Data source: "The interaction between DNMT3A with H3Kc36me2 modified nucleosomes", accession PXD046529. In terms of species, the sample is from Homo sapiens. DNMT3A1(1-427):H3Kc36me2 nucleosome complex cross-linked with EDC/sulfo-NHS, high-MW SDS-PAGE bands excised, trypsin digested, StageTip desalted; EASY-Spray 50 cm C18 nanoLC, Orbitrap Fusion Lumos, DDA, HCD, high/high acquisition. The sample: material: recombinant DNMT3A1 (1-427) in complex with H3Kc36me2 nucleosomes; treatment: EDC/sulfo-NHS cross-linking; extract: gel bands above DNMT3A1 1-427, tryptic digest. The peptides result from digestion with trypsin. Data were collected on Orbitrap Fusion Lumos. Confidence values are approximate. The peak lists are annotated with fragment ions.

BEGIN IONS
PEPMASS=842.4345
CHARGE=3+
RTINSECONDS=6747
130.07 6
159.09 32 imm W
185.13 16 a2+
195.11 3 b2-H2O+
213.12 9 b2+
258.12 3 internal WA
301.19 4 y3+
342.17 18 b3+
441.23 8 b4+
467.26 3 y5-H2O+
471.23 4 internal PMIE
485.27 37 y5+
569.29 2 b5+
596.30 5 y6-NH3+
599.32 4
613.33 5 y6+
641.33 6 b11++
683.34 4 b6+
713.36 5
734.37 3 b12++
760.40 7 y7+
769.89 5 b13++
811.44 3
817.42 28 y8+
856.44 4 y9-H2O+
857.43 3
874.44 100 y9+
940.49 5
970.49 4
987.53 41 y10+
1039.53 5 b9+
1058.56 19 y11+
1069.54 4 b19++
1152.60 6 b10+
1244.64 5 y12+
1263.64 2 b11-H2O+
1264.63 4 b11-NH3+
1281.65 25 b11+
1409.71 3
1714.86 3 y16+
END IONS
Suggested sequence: [Acetyl]-AVEVQNKPMIEWALGGFQPSGPK
Confidence: favoured, 75%
Observed mass: 2524.282 Da